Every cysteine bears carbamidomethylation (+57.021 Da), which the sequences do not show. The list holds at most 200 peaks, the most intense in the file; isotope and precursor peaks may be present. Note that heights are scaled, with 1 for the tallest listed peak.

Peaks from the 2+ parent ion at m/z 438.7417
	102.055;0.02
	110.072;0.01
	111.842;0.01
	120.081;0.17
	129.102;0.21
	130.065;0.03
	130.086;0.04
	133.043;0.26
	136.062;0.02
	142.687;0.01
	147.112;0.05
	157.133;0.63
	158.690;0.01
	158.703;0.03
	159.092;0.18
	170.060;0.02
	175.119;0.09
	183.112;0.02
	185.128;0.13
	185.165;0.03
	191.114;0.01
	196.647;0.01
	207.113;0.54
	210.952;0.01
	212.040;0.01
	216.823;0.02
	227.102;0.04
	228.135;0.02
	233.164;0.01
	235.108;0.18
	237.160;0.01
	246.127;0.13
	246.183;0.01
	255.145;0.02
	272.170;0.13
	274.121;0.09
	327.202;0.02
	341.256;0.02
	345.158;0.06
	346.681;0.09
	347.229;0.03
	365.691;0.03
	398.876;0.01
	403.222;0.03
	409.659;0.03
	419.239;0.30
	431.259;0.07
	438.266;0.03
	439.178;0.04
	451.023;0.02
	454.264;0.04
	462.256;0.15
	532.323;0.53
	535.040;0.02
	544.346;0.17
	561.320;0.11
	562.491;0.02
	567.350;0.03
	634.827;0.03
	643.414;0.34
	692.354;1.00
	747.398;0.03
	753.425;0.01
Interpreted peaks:
120.081	F immonium
133.043	C(cam) immonium
157.133	a2
175.119	y1
185.128	b2
246.127	internal LC-CO
255.145	y2-NH3
272.170	y2
274.121	internal LC
345.158	b3
346.681	y5^2
403.222	y6^2
419.239	y3
532.323	y4
692.354	y5
Best match: ALCLFPR (99%)
Mods: only the fixed ones
Error: +0.1 ppm
Observed mass: 875.469 Da
Stretches of unproven order: none

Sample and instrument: This one is from Homo sapiens. Sample details: strain: HCT116; material: cells; treatment: DSP crosslinking; extract: immunoprecipitation, on-bead tryptic digest. Protease for the digest: trypsin. Instrument used: Q Exactive Plus. Note that fragments of known charge are reported as if singly charged.